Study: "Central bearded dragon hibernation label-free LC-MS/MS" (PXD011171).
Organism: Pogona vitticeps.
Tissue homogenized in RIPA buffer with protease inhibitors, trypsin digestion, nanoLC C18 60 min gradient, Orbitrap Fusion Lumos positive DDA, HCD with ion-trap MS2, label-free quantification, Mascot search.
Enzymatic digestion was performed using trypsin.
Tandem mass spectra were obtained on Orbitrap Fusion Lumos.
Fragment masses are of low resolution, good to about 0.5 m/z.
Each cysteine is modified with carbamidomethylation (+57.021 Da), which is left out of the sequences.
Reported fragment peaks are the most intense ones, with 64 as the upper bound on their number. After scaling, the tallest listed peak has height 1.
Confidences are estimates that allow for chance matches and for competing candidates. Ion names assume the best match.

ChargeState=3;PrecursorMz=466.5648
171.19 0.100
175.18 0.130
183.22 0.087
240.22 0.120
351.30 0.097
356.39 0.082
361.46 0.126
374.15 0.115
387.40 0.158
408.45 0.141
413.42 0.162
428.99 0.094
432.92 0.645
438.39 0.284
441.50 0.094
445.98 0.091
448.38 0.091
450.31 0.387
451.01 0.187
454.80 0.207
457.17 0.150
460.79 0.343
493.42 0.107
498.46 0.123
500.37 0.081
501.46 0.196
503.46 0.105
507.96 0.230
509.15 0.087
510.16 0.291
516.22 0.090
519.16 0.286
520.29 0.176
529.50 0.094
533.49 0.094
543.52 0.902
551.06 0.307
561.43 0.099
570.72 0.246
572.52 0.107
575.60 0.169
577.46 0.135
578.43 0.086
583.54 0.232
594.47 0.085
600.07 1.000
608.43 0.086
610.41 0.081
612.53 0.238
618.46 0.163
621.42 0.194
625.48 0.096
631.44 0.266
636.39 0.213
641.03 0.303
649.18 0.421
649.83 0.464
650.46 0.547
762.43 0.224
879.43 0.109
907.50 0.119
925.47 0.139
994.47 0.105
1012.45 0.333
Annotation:
* 649.18 = y5
* 762.43 = y6 +I
* 925.47 = y7 +Y
* 1012.45 = y8 +S
* 570.72 = y9(2+) +K
* 621.42 = y10(2+) +T
* 649.83 = y11(2+) +G
* 636.39 = b6
* 374.15 = y3-H2O
* 240.22 = b3-H2O
* 460.79 = parent-H2O(3+)
ID: VGTKSYIEKEED (99%)
Modifications: none
Elemental formula: C60H96N14O24
Monoisotopic mass: 1396.6722 Da
Error: +0.3 ppm
Intensity explained: 21%
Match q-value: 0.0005
Protein match: Nuclear speckle splicing regulatory protein 1 (NSRP1, A0A6J0UEN8)
Position in protein: 503-514
Protein's organism: Pogona vitticeps
Neutral mass: 1396.673 Da
Order taken from the database: E8-D12